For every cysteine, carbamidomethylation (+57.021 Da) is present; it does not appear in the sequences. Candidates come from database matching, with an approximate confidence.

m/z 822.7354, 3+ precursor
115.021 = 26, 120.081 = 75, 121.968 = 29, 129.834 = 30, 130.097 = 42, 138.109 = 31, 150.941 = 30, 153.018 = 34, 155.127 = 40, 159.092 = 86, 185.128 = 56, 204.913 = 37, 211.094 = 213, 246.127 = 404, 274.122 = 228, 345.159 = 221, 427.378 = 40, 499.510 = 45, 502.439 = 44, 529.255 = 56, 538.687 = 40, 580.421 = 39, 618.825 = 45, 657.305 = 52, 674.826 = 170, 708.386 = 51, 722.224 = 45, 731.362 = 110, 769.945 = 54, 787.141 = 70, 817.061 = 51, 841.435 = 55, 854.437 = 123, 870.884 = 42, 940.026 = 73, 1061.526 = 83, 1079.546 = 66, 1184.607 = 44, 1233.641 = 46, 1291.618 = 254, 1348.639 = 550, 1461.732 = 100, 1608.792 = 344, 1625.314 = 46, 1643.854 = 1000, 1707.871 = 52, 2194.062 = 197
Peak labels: 155.127 is y1 +K(+8.01), 529.255 is y5, 657.305 is y6 +Q, 841.435 is y8 +AI, 1079.546 is y10 +TH, 1291.618 is y12 +PD, 1348.639 is y13 +G, 674.826 is y13²⁺, 1461.732 is y14 +I, 731.362 is y14²⁺, 1608.792 is y15 +F, 1707.871 is y16 +V, 854.437 is y16²⁺, 1061.526 is y20²⁺, 274.122 is b2 +CL, 345.159 is b3 +A, 246.127 is a2, 817.061 is parent-NH3³⁺, 185.128 is internal LA, 120.081 is imm(F)
Best hit: CLAAEDVVFIGPDTHAIQAMGDK(+8.01)
Probability correct: 0.99
Modified residues: a heavy SILAC label on K23; Formula: C100[13C]6H168N26[15N]2O35S2; Calculated monoisotopic mass: 2465.1810 Da; Precursor mass error: +1.4 ppm; Backbone bonds with an ion: 12 of 22; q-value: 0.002; Protein match: Propionyl-CoA carboxylase alpha chain, mitochondrial (PCCA, P05165); Position in protein: 155-177; Organism: Homo sapiens; Measured neutral mass: 2465.184 Da

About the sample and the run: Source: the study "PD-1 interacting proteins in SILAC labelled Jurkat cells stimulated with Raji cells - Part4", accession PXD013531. Source species: Homo sapiens. Proteolysis: trypsin. Acquisition instrument: Orbitrap Fusion Lumos. These are deconvoluted peaks, so an ion of higher charge, the precursor included, can appear at its 1+ m/z.